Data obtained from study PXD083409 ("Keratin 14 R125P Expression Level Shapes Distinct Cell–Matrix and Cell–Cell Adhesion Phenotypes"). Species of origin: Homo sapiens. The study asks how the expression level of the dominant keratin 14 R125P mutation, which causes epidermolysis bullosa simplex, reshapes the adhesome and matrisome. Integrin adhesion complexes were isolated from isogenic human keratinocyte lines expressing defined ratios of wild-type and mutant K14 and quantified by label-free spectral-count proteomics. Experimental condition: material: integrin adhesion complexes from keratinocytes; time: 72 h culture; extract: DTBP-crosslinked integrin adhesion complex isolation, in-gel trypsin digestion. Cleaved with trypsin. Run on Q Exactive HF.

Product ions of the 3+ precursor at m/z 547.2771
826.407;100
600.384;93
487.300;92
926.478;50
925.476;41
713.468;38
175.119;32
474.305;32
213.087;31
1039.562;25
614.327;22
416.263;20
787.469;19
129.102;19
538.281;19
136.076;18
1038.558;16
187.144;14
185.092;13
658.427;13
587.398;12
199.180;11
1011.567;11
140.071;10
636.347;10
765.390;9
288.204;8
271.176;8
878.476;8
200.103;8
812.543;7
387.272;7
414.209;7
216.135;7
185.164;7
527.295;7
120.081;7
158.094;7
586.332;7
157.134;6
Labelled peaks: y1 +R at 175.119, y3 +LV at 387.272, y4 +S at 474.305, y6 +AL at 658.427, y7 +Q(+0.98) at 787.469, y1-NH3 at 158.094, b2-H2O at 213.087, imm Y at 136.076
ID: ETEDYSKQ(+0.98)ALSLVR
Confidence: 0.90
Modified residues: deamidation on Q8 | Formula: C70H114N18O27 | Calculated mass: 1638.8101 Da | Error: -0.4 ppm | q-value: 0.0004 | Species: Homo sapiens | Neutral mass: 1638.809 Da | Order not fixed by the main ion series: E1-K7, A9-L10, L12-V13